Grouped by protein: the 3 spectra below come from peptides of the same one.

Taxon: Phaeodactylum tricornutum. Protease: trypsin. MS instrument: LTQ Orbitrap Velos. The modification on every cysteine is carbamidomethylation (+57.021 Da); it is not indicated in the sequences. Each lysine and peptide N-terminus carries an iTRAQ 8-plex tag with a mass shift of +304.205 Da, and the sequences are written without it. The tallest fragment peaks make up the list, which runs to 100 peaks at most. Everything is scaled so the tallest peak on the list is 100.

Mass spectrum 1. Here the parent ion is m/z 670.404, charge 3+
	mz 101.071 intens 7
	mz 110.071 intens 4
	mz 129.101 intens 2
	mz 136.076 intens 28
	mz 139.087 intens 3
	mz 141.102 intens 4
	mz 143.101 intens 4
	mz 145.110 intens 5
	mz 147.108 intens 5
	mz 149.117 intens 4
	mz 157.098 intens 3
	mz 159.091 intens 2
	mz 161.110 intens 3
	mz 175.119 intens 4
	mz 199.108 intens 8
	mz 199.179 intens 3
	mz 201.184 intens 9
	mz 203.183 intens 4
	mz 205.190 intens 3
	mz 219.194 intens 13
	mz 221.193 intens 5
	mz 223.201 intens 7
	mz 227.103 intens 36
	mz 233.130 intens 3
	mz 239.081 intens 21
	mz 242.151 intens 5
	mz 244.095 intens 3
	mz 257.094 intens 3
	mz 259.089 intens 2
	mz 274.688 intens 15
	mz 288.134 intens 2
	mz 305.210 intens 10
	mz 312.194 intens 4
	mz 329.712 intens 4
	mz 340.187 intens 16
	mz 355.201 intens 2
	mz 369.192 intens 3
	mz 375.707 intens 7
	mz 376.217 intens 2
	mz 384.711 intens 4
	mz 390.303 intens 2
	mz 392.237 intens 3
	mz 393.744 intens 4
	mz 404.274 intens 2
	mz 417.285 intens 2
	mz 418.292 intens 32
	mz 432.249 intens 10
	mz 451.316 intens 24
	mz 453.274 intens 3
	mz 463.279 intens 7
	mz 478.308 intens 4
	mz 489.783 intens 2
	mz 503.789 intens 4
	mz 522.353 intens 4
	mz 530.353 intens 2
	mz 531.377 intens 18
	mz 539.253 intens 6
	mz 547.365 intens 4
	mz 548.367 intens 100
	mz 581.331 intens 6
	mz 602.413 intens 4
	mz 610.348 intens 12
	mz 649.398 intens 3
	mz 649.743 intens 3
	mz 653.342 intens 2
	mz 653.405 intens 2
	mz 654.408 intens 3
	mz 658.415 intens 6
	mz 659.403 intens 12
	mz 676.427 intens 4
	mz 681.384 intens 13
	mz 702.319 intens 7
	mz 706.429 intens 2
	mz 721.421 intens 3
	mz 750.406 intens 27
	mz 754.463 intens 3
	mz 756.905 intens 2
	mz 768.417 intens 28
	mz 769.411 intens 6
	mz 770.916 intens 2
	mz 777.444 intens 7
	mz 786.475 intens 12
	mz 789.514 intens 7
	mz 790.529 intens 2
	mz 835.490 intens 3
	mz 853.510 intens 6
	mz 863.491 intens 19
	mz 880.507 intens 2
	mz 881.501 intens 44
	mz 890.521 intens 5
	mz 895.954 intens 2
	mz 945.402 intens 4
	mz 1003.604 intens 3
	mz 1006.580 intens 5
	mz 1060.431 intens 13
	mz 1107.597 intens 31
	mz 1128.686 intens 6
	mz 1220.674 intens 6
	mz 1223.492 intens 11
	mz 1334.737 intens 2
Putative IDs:
1. SAFASLPEILQPK, 0.99
Matched peaks: 101.071 imm. Q, 199.108 int(PE-CO), 227.103 int(PE), 242.151 int(LQ), 274.688 y2 2+, 305.210 intact tag, 340.187 int(LPE), 451.316 y1, 463.279 b2, 548.367 y2, 581.331 int(PEILQ), 610.348 b3, 658.415 y3-H2O, 659.403 y3-NH3, 676.427 y3, 681.384 b4, 750.406 b5-H2O, 768.417 b5, 789.514 y4, 853.510 a6, 863.491 b6-H2O, 881.501 b6, 1107.597 b8, 1128.686 y7, 1220.674 b9

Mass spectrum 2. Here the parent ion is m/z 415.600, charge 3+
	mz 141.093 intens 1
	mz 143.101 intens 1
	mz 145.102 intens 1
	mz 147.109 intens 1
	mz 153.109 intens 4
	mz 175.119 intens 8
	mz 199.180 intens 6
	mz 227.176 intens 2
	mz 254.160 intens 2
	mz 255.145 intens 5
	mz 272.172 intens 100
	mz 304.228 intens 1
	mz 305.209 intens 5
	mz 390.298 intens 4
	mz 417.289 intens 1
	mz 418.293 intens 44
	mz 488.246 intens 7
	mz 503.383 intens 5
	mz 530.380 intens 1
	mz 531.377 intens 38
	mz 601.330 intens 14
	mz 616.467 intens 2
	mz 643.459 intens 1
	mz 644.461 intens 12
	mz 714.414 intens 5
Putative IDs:
1. LLIITDPR, 0.99
Matched peaks: 175.119 y1, 199.180 int(LI-CO), 227.176 int(LI), 254.160 y2-H2O, 255.145 y2-NH3, 272.172 y2, 390.298 a1, 418.293 b1, 488.246 y4, 503.383 a2, 531.377 b2, 601.330 y5, 616.467 a3, 644.461 b3, 714.414 y6

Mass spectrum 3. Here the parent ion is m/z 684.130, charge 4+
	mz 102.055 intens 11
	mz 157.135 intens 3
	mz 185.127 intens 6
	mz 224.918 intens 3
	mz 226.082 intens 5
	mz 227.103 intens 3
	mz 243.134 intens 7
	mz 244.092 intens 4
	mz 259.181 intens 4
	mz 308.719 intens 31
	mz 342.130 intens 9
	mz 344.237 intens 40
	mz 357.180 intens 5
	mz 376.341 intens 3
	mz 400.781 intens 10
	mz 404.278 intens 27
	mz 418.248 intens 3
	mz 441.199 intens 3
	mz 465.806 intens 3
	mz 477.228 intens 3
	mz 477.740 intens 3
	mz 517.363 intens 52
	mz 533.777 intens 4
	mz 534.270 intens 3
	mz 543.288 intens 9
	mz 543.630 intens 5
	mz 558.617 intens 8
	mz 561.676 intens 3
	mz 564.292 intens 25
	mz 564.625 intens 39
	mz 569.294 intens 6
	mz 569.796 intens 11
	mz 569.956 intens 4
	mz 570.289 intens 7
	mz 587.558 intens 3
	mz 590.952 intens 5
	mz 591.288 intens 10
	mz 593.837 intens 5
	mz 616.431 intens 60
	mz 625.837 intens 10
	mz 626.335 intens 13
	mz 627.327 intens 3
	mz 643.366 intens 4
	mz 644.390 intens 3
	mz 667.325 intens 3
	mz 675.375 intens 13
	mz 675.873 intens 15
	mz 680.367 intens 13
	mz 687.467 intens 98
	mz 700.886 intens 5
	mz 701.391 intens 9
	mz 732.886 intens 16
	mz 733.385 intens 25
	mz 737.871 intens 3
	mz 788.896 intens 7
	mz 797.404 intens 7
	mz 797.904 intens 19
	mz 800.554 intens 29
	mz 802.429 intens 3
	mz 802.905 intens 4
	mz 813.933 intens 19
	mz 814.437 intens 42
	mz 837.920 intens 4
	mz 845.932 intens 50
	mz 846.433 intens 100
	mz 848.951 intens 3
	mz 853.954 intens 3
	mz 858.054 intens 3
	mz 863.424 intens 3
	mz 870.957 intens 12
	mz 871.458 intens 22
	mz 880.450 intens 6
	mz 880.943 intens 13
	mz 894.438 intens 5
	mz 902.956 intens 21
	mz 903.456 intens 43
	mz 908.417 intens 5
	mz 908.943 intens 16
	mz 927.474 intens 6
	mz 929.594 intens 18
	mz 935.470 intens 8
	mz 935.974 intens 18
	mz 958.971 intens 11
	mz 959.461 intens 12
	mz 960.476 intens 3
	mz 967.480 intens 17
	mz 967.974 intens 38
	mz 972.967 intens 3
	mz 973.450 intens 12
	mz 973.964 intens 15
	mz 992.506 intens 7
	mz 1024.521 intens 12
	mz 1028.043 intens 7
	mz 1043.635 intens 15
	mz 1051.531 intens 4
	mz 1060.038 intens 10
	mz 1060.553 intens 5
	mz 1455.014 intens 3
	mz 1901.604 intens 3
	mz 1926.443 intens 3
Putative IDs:
1. VIVAIENPEDVIAISARPYGM[Oxidation]R, 0.99
Matched peaks: 102.055 imm. E, 342.130 int(PED), 404.278 b1, 441.199 int(PEDV), 477.228 y8 2+, 517.363 b2, 533.777 y9 2+, 564.292 y15 3+, 564.625 y15 3+ M+1, 569.294 y10 2+, 593.837 y11-CH4SO 2+, 616.431 b3, 625.837 y11 2+, 626.335 y11 2+ M+1, 675.375 y12 2+, 675.873 y12 2+ M+1, 687.467 b4, 700.886 y13-CH4SO 2+, 701.391 y13-CH4SO 2+ M+1, 732.886 y13 2+, 733.385 y13 2+ M+1, 788.896 y14-NH3 2+, 797.404 y14 2+, 800.554 b5, 802.429 y7-CH4SO, 813.933 y15-CH4SO 2+, 845.932 y15 2+, 846.433 y15 2+ M+1, 870.957 y16-CH4SO 2+, 871.458 y16-CH4SO 2+ M+1, 894.438 y16-NH3 2+, 902.956 y16 2+, 903.456 y16 2+ M+1, 929.594 b6, 935.470 y17-CH4SO 2+, 935.974 y17-CH4SO 2+ M+1, 958.971 y17-NH3 2+, 967.480 y17 2+, 967.974 y17 2+ M+1, 1043.635 b7

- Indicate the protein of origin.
  40S ribosomal protein SA (PTTT1_LOCUS25062, A0A8J9T479).

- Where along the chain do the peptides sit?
  SAFASLPEILQPK (2-14), VIVAIENPEDVIAISARPYGMR (67-88), LLIITDPR (124-131).

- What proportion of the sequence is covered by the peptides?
  43 of 220 amino acid residues (20%).